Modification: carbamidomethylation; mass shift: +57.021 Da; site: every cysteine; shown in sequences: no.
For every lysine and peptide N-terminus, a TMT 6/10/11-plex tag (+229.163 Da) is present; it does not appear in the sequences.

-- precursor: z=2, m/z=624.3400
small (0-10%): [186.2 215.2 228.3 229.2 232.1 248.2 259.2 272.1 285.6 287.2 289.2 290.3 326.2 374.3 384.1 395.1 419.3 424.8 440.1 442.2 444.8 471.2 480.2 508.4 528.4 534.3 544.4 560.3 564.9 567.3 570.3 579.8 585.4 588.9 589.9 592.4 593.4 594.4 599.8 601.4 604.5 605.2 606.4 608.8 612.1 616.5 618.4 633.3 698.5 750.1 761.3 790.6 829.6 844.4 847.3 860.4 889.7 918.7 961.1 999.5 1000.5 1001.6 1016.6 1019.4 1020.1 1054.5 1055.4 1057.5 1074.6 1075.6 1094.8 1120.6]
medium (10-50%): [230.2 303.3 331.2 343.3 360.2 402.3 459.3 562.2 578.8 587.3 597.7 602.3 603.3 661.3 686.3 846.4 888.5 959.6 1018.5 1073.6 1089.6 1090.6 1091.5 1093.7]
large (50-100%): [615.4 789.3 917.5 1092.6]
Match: TACVQVAGGR (confidence 99%)
Molecular formula: C48[13C]4H91N16[15N]O16S
Calculated monoisotopic mass: 1246.6655 Da
Precursor error: -0.0 ppm
Explained intensity: 51%
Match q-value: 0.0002
Protein match: 5'-3' exoribonuclease 1 (PAPYR_3247, A0ABQ8UN46)
Position in protein: 682-691
Organism: Paratrimastix pyriformis
Measured neutral mass: 1246.665 Da
Residues whose order the peaks leave open: none
Peaks accounted for:
- y2-NH3, 215.2
- y5(2+), 230.2
- y2, 232.1
- y3-NH3, 272.1
- y3, 289.2
- a1, 303.3
- b1, 331.2
- y4, 360.2
- a2, 374.3
- b2, 402.3
- y5-NH3, 442.2
- y5, 459.3
- a3, 534.3
- b3, 562.2
- y6-NH3, 570.3
- y6, 587.3
- parent-H2O(2+), 615.4
- a4, 633.3
- b4, 661.3
- y7, 686.3
- b5, 789.3
- y8, 846.4
- y8 13C, 847.3
- b6, 888.5
- y9, 917.5
- y9 13C, 918.7
- b7, 959.6
- b8-NH3, 999.5
- b8, 1016.6
- b9, 1073.6
- b9 13C, 1074.6

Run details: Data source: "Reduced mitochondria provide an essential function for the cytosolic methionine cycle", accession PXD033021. This sample is of Paratrimastix pyriformis origin. Sample details: material: cells; tmt channels: differential centrifugation subcellular fractions (LOPIT). The protein sample was treated with trypsin for digestion. Instrument = Orbitrap Fusion; fragmentation = CID. Fragment m/z values are accurate only to about 0.5.